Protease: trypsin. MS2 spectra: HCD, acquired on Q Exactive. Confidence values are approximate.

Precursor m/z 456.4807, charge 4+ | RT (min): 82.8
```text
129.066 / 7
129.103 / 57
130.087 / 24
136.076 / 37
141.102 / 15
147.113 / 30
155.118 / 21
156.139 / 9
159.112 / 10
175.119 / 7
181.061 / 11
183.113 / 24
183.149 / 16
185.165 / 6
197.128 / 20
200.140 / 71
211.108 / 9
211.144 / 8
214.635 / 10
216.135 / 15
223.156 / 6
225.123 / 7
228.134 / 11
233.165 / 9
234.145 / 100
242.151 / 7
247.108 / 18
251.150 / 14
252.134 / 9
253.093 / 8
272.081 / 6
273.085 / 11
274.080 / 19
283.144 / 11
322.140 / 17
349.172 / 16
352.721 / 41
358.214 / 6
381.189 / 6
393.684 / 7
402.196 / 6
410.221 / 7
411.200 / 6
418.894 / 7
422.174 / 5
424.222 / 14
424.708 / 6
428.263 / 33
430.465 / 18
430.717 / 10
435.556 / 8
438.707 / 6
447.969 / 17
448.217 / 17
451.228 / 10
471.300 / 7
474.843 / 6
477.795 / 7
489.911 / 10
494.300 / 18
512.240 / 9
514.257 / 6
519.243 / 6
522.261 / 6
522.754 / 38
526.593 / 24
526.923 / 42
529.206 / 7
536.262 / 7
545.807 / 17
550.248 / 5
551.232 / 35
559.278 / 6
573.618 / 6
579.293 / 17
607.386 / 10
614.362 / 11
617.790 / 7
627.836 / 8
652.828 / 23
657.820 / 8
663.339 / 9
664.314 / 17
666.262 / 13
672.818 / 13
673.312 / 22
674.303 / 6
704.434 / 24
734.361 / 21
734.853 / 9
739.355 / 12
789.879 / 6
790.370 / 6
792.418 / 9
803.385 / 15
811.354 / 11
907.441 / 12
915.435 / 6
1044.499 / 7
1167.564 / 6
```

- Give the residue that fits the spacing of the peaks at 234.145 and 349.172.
  A residue mass of 115.027, that of aspartate (D), matches the observed gap of 115.027.

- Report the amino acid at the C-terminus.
  It is lysine (K).

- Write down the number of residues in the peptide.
  It contains 15 residues.

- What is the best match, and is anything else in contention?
  NLQYFIHDKISN[+0.9840]DSK
Confidence: 0.98
Other candidates: -

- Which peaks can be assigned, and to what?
  129.103 = y1-H2O, 130.087 = y1-NH3, 136.076 = Y immonium, 147.113 = y1, 200.140 = a2, 211.108 = b2-NH3, 216.135 = y2-H2O, 228.134 = b2, 234.145 = y2, 349.172 = y3, 381.189 = int HDK, 424.222 = int YFI, 435.556 = y11 3+, 489.911 = y12 3+, 522.754 = y9 2+, 551.232 = y5, 579.293 = y10 2+, 627.836 = b10-H2O 2+, 652.828 = y11 2+, 664.314 = y6, 734.361 = y12 2+, 789.879 = y13-NH3 2+, 792.418 = y7, 907.441 = y8, 1044.499 = y9